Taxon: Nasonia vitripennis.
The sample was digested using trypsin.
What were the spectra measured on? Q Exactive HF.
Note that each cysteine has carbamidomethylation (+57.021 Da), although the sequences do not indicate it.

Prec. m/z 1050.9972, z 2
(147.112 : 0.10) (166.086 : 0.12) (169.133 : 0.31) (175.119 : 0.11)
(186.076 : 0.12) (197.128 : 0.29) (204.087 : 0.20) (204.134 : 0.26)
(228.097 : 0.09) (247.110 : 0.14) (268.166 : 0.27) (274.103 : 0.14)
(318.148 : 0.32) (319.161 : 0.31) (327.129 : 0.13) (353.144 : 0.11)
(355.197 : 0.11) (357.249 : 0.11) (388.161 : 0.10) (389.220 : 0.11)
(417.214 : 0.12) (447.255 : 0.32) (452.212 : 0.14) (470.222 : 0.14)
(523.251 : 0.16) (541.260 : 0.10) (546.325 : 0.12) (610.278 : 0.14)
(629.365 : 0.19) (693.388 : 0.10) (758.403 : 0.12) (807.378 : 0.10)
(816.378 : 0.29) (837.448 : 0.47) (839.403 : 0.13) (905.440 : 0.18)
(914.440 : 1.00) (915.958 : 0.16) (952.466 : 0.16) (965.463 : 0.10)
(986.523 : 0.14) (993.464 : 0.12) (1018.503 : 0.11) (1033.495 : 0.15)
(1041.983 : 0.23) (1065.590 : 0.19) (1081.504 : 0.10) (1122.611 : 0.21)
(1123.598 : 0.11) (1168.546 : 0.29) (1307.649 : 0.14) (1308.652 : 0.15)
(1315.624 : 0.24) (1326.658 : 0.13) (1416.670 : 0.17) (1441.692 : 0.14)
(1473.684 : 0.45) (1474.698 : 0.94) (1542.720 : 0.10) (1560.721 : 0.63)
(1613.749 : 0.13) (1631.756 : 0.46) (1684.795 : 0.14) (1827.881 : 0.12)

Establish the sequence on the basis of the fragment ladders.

Converting the precursor at m/z 1050.9972 (2+) to neutral mass gives 2099.980 Da.

y ladder from the C-terminus, baseline water + proton = 19.018:
y1 147.112: +128.094 = K
y2 204.134: +57.022 = G
y3 319.161: +115.027 = D
y4 447.255: +128.094 = K
y5 546.325: +99.070 = V
y6 693.388: +147.063 = F
y8 837.448: +144.060 = a gap that may be G + S (this step gives no order)
y9 952.466: +115.018 = D
y10 1081.504: +129.038 = E
y11 1168.546: +87.042 = S
y12 1315.624: +147.078 = F
y13 1416.670: +101.046 = T
y14 1473.684: +57.014 = G
y15 1560.721: +87.037 = S
y16 1631.756: +71.035 = A
y18 1827.881: +196.125 = a gap that may be P + V (this step gives no order)
From the last y ion to the whole peptide (MH+): 273.11 = a gap that may be C(+57.02) + L/I, or S + W (this step gives no order)

Start at 1.007 (a proton) and follow the b series from the N-terminus:
b 274.103: +273.096 = a gap that may be C(+57.02) + L/I, or S + W (this step gives no order)
b 470.222: +196.119 = a gap that may be P + V (this step gives no order)
b 541.260: +71.038 = A

So far the sequence reads [273.096][196.119]ASGTFSED[144.060]FVKDGK, with masses in place of the unread parts.

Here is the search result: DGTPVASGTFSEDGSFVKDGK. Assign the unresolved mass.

DGT weighs 273.096, for the gap of 273.096.
PV weighs 196.121, for the gap of 196.119.
GS weighs 144.053, for the gap of 144.060.
Total: 2099.965 Da calculated, 2099.980 Da from the precursor.

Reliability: 90%
Peak annotations:
m/z 147.112: y1 +K
m/z 204.134: y2 +G
m/z 319.161: y3 +D
m/z 447.255: y4 +K
m/z 546.325: y5 +V
m/z 693.388: y6 +F
m/z 837.448: y8 +GS
m/z 952.466: y9 +D
m/z 1081.504: y10 +E
m/z 1168.546: y11 +S
m/z 1315.624: y12 +F
m/z 1416.670: y13 +T
m/z 1473.684: y14 +G
m/z 1560.721: y15 +S
m/z 1631.756: y16 +A
m/z 816.378: y16++
m/z 1827.881: y18 +PV
m/z 914.440: y18++
m/z 993.464: y20++ +GT
m/z 274.103: b3 +DGT
m/z 470.222: b5 +PV
m/z 541.260: b6 +A
m/z 1542.720: y15-H2O
m/z 1613.749: y16-H2O
m/z 807.378: y16-H2O++
m/z 905.440: y18-H2O++
m/z 353.144: b4-H2O
m/z 452.212: b5-H2O
m/z 523.251: b6-H2O
m/z 610.278: b7-H2O
m/z 1041.983: parent-H2O++
m/z 169.133: int PV-CO
m/z 197.128: int PV
m/z 268.166: int PVA
m/z 355.197: int GTPV